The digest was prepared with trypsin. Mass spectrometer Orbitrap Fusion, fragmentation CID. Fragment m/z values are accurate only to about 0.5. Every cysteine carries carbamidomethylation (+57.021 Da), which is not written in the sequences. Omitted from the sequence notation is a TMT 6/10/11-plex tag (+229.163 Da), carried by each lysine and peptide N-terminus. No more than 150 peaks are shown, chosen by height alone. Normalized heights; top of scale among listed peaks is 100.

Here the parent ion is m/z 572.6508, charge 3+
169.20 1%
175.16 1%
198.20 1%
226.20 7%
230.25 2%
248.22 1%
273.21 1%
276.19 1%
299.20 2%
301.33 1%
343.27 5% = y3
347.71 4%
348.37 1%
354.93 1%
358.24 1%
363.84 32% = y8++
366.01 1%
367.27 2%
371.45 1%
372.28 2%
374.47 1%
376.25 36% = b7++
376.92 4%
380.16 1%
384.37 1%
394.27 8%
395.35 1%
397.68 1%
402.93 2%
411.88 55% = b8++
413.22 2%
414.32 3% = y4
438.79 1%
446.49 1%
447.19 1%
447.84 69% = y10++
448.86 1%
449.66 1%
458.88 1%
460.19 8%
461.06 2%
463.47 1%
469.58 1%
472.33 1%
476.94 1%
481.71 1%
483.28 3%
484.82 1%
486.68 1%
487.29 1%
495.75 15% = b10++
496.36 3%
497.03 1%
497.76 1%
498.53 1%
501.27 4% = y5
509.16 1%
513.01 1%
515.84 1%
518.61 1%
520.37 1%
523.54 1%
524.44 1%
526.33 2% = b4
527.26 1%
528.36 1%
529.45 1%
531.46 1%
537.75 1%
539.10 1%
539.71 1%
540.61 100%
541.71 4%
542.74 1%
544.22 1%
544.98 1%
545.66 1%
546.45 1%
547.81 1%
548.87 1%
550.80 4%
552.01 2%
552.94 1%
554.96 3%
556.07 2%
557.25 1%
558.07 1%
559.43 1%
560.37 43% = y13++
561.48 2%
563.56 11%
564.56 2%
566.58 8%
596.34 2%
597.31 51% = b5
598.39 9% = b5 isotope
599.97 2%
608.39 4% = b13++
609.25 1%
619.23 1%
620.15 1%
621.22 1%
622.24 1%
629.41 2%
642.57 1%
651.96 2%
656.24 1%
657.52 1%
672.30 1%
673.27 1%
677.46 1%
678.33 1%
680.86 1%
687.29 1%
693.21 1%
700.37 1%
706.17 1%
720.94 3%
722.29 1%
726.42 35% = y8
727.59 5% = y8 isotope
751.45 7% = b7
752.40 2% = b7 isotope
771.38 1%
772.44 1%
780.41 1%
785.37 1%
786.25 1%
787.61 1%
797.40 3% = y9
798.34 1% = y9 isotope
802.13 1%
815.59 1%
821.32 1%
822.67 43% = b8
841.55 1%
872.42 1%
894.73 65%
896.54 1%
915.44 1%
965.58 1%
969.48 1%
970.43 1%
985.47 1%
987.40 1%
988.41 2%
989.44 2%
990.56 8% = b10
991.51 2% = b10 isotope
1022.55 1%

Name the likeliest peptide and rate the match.
AAPGAPGAPAPGASAPAR, probability 99%

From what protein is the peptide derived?
Uncharacterized protein (PAPYR_3244, A0ABQ8UN42), residues 968 to 985.

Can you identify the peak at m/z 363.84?
The ion y8++ gives the peak at m/z 363.84; it corresponds to the last 8 residues (PGASAPAR), charge 2+.

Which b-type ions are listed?
b4, b5, b7, b8, b10 and b13.

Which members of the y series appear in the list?
y3, y4, y5, y8, y9, y10 and y13.